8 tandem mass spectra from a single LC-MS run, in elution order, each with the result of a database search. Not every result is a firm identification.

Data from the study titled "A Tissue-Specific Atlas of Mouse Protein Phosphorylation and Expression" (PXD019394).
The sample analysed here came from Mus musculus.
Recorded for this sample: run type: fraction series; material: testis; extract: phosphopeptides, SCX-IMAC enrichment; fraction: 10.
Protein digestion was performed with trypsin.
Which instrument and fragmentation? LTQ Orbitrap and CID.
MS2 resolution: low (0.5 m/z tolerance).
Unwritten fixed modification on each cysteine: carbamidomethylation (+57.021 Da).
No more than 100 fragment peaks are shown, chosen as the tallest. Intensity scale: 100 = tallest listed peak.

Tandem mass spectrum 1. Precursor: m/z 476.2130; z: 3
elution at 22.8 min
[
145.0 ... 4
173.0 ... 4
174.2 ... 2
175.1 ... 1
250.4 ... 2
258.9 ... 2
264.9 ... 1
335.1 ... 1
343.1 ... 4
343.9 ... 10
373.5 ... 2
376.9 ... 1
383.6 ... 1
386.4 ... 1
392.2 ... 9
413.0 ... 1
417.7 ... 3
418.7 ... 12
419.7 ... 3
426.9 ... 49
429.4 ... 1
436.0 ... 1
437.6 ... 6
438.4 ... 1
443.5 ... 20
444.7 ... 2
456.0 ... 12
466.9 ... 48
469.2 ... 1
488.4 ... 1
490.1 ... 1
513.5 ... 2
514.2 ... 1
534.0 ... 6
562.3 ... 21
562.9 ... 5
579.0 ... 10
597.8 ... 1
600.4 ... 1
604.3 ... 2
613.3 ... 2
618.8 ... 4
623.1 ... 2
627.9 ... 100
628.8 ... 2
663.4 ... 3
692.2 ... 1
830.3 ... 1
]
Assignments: a2+ = 145.0, b2+ = 173.0, y4++ = 250.4, b4-H2O+ = 343.1, precursor-H3PO4+++ = 443.5, b9-H2O++ = 456.0, y9++ = 534.0, y10++ = 562.3, y11-H3PO4++ = 579.0, y11++ = 627.9, y12++ = 663.4, b9-H3PO4+ = 830.3
Possible identities:
1. TAMGS[Phospho]NQASPARR (prob. 80%)
2. TAMGSNQAS[Phospho]PARR (prob. 20%)
The peaks do not settle the modification site.

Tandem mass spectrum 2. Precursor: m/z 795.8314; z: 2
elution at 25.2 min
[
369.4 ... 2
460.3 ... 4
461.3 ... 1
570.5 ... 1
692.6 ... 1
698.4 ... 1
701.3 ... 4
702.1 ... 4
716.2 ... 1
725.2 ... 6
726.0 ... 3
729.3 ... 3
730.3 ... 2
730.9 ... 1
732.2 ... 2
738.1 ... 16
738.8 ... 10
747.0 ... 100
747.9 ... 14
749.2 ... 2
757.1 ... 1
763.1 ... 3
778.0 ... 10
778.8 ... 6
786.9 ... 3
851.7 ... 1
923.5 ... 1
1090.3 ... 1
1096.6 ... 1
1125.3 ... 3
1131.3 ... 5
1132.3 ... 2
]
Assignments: y4+ = 460.3, y4+ iso1 = 461.3, y7-NH3+ = 732.2, b6-NH3+ = 738.1, precursor-H3PO4++ = 747.0, precursor-H2O++ = 786.9, b10+ = 1131.3, b10+ iso1 = 1132.3
Possible identities:
1. ARLCS[Phospho]SSSSDTSPR (prob. 65%)
2. ARLCSSS[Phospho]SSDTSPR (prob. 10%)
3. ARLCSS[Phospho]SSSDTSPR (prob. 5%)
The peaks do not settle the modification site.

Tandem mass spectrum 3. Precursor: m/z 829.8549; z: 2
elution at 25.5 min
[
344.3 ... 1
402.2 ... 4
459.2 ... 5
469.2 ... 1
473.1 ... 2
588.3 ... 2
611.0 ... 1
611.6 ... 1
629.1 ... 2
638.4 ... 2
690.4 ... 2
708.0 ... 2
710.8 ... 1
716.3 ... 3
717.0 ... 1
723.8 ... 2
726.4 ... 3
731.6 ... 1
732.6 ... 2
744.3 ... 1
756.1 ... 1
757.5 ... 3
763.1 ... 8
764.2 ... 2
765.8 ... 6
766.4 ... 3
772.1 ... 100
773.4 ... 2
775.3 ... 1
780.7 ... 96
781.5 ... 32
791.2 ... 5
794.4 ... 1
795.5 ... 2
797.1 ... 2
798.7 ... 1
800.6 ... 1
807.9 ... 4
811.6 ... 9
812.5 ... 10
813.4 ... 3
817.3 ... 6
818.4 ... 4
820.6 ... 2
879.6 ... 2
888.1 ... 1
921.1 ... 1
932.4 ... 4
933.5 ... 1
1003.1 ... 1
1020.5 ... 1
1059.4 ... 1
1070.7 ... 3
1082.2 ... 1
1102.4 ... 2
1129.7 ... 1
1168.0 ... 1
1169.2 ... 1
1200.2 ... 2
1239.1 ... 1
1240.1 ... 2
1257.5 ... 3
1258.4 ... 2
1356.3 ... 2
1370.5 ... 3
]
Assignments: b4+ = 402.2, y4+ = 459.2, y6+ = 716.3, b8-H3PO4+ = 744.3, y14++ = 765.8, precursor-H3PO4++ = 780.7, y7+ = 817.3, y8+ = 932.4, y8+ iso1 = 933.5, b11-H3PO4+ = 1102.4, y11+ = 1257.5, y11+ iso1 = 1258.4, b13+ = 1370.5
Possible identities:
1. KGTDASS[Phospho]DTQEAVNR (prob. 65%)
2. KGTDAS[Phospho]SDTQEAVNR (prob. 35%)
The peaks do not settle the modification site.

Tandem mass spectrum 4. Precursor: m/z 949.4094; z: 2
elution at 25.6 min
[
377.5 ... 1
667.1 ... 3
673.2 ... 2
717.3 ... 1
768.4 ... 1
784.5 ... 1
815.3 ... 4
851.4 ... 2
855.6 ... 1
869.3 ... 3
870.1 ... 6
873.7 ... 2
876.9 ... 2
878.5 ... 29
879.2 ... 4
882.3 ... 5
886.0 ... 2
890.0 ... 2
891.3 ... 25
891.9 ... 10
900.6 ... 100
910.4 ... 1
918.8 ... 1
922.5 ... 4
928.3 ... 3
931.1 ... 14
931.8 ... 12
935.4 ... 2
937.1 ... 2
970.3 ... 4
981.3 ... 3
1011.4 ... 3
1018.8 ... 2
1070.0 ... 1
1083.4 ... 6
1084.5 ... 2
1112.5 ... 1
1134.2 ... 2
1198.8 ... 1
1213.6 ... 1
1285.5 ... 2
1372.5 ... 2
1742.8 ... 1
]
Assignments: y7+ = 667.1, b7-H3PO4+ = 717.3, b7+ = 815.3, y9-H2O+ = 851.4, y9+ = 869.3, precursor-H3PO4++ = 900.6, b8+ = 928.3, b9-H3PO4+ = 931.1, y10+ = 970.3, b9-H2O+ = 1011.4, y11+ = 1083.4, y11+ iso1 = 1084.5, y14+ = 1372.5
Possible identities:
1. RTTS[Phospho]SSDLTTTSSSSGSR (prob. 35%)
2. RT[Phospho]TSSSDLTTTSSSSGSR (prob. 20%)
3. RTT[Phospho]SSSDLTTTSSSSGSR (prob. 15%)
4. RTTSS[Phospho]SDLTTTSSSSGSR (prob. 10%)
The peaks do not settle the modification site.

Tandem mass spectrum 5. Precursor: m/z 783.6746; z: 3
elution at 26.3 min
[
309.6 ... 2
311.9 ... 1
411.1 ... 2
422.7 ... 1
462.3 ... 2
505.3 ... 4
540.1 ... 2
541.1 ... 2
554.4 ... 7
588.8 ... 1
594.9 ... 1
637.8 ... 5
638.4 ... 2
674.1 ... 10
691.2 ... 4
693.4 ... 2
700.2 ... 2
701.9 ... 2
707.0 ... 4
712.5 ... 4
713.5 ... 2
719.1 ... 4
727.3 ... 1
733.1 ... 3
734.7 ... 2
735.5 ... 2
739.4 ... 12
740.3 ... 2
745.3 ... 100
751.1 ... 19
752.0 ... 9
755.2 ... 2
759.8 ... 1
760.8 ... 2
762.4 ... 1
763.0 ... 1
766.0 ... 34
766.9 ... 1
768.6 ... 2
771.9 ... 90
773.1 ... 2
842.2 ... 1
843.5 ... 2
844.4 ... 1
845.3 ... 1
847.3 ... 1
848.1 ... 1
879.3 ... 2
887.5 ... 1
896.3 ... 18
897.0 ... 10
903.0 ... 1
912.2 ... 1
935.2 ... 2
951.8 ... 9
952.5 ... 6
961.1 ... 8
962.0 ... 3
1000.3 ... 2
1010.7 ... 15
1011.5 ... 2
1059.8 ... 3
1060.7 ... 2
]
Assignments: b4-H2O+ = 411.1, y9-H3PO4++ = 505.3, y9++ = 554.4, y10++ = 637.8, y17+++ = 674.1, y12++ = 745.3, precursor-H3PO4+++ = 751.1, b7-H2O+ = 755.2, y15++ = 896.3, y16-H2O++ = 951.8, y16++ = 961.1, y17++ or y8+ = 1010.7
Possible identities:
1. ETVVESQSSQS[Phospho]PS[Phospho]PKRESAR (prob. 75%)
2. ETVVESQSSQS[Phospho]PSPKRES[Phospho]AR (prob. 15%)
3. ETVVESQSSQSPS[Phospho]PKRES[Phospho]AR (prob. 10%)
The peaks do not settle the modification site.

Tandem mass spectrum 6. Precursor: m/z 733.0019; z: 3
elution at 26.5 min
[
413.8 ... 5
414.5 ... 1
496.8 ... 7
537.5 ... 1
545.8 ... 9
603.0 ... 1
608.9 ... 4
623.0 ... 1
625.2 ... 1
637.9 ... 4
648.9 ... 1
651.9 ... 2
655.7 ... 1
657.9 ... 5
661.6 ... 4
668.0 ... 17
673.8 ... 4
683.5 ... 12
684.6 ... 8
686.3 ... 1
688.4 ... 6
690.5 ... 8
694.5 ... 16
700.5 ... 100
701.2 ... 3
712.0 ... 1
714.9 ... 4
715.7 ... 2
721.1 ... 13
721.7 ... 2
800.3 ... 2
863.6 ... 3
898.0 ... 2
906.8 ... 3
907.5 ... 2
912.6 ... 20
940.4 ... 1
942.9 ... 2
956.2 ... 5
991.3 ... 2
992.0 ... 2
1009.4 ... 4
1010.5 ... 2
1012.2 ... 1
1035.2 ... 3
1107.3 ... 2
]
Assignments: y9-H3PO4++ = 496.8, y18+++ = 690.5, precursor-H3PO4+++ = 700.5, y15-H3PO4++ = 863.6, b17-H2O++ = 898.0, y15++ = 912.6, y16++ = 956.2, b11-H3PO4+ = 1009.4, b11-H3PO4+ iso1 = 1010.5, y18++ = 1035.2
Possible identities:
1. GASASPQGRQS[Phospho]PS[Phospho]PSTRPIR (prob. 95%)

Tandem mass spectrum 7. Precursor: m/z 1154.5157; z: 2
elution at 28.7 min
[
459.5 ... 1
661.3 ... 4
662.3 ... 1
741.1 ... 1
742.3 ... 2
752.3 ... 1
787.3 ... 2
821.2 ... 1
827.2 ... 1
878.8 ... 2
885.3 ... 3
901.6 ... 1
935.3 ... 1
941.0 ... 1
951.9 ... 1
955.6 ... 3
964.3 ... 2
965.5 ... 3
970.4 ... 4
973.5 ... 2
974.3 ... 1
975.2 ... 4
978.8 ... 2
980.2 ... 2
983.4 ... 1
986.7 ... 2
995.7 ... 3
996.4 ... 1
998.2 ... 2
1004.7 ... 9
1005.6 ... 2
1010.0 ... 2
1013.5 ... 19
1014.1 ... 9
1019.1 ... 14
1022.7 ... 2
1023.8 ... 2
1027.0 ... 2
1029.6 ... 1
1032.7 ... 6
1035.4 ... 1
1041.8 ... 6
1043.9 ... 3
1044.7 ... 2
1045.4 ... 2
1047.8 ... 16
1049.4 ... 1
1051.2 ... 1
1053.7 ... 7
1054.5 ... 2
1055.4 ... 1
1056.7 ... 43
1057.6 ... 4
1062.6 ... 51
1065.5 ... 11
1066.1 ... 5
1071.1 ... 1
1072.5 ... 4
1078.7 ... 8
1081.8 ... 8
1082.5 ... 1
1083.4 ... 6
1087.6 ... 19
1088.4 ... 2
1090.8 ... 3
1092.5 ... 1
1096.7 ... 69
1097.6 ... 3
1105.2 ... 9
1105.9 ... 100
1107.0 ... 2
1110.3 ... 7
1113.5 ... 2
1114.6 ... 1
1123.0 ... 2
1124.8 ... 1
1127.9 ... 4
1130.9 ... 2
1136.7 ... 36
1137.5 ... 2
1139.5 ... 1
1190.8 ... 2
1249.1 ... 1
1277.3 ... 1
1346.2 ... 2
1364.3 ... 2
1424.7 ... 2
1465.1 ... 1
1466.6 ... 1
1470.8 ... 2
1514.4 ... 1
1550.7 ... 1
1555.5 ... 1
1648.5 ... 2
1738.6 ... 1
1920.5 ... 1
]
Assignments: y6+ = 661.3, y6+ iso1 = 662.3, y8+ = 885.3, y20-H3PO4++ = 973.5, y9+ or b11-H3PO4+ = 1013.5, b21-H3PO4++ = 1032.7, b21++ = 1081.8, a11+ = 1083.4, precursor-H3PO4++ = 1105.9, y10+ = 1110.3
Possible identities:
1. S[Phospho]PSSLSANVTSSPKGS[Phospho]PSSSRK (prob. 30%)
2. S[Phospho]PSSLSANVTSSPKGSPSS[Phospho]SRK (prob. 10%)
3. S[Phospho]PSSLSANVTSSPKGSPSSS[Phospho]RK (prob. 10%)
4. SPSSLSANVTSSPKGS[Phospho]PSSS[Phospho]RK (prob. 5%)
The peaks do not settle the modification site.

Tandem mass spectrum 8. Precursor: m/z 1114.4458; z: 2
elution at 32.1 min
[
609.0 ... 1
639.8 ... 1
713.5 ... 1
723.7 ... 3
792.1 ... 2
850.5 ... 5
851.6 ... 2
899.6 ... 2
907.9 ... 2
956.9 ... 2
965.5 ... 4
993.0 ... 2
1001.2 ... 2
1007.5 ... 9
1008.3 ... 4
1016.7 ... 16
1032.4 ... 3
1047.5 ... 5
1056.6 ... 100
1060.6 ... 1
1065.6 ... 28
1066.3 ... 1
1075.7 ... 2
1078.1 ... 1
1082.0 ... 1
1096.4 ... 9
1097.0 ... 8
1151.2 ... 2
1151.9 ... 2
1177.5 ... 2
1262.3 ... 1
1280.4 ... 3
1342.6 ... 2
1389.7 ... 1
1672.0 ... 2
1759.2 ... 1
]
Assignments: y6+ = 713.5, y7+ = 850.5, y7+ iso1 = 851.6, y8+ = 965.5, b18-H2O++ = 1032.4, precursor-H3PO4++ = 1065.6, b12-H3PO4+ = 1280.4
Possible identities:
1. EANELS[Phospho]DS[Phospho]AGEDHPAELRK (prob. 99%)